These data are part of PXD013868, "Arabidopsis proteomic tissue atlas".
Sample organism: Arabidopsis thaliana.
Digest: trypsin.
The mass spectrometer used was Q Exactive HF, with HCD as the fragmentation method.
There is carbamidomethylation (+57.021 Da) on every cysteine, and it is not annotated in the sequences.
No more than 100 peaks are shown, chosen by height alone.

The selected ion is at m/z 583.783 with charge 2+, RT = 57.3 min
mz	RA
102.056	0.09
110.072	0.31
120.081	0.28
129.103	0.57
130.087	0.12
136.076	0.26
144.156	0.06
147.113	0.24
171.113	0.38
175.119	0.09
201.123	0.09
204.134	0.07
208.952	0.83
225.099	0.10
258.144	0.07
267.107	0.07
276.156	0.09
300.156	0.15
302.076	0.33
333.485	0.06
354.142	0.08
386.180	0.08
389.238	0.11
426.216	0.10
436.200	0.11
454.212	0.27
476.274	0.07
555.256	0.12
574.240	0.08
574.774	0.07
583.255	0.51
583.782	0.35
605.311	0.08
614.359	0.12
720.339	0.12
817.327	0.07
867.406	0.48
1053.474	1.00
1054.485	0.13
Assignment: IGEFDESIEK
Match confidence: 0.99
PTMs: none
Share of listed intensity explained: 55%
Backbone bonds with an ion: 9 of 9
Annotation: 1053.474 is y9, 129.103 is y1-H2O, 867.406 is y7, 171.113 is b2, 583.782 is precursor^2, 120.081 is F immonium, 147.113 is y1, 300.156 is b3, 1054.485 is y9 13C, 720.339 is y6, 130.087 is y1-NH3, 389.238 is y3, 201.123 is internal SI, 276.156 is y2, 102.056 is E immonium, 605.311 is y5, 476.274 is y4, 574.774 is precursor-H2O^2, 258.144 is y2-H2O